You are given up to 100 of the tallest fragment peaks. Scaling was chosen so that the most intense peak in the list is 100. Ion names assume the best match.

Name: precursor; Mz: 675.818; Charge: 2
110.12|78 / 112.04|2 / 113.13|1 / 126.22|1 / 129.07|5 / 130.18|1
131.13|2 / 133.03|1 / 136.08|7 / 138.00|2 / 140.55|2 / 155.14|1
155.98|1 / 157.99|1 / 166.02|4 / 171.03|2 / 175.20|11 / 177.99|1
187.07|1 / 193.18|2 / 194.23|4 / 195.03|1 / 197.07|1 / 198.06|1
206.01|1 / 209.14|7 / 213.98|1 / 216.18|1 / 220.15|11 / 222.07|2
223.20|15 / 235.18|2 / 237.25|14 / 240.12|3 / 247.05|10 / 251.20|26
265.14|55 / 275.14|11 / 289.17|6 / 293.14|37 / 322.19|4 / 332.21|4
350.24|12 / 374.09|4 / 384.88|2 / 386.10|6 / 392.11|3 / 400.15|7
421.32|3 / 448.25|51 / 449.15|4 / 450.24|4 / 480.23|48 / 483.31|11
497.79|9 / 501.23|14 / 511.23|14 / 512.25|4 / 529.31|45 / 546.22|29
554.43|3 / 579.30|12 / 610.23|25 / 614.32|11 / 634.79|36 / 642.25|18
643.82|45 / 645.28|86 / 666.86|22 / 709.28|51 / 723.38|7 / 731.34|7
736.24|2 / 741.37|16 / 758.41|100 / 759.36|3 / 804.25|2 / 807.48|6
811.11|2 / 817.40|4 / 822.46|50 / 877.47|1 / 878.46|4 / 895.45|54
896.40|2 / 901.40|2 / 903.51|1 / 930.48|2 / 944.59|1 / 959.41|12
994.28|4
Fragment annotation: 110.12 is Imm-H, 265.14 is a2, 709.28 is y5, 822.46 is y6, 480.23 is y7 2+, 529.31 is b4, 293.14 is b2, 610.23 is y4, 666.86 is precursor-H2O 2+, 642.25 is b5, 741.37 is b6, 511.23 is b4-H2O, 501.23 is a4, 959.41 is y7, 614.32 is a5, 275.14 is b2-H2O, 175.20 is y1, 723.38 is b6-H2O, 136.08 is Imm-Y, 512.25 is b4-H2O iso1, 450.24 is y3, 322.19 is y2, 374.09 is b3-H2O, 392.11 is b3, 901.40 is b7
Assignment: EYVHLVC(cam)QM(ox)R
Certainty: high, 99%
Calculated monoisotopic mass: 1349.6220 Da | Neutral mass: 1349.621 Da | Residues the ladder does not order: E1-Y2

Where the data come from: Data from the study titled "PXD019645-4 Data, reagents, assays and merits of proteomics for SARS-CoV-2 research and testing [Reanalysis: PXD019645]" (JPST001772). The sample was digested using trypsin. Source instrument: Orbitrap Fusion Lumos. Fragment masses are of low resolution, good to about 0.5 m/z.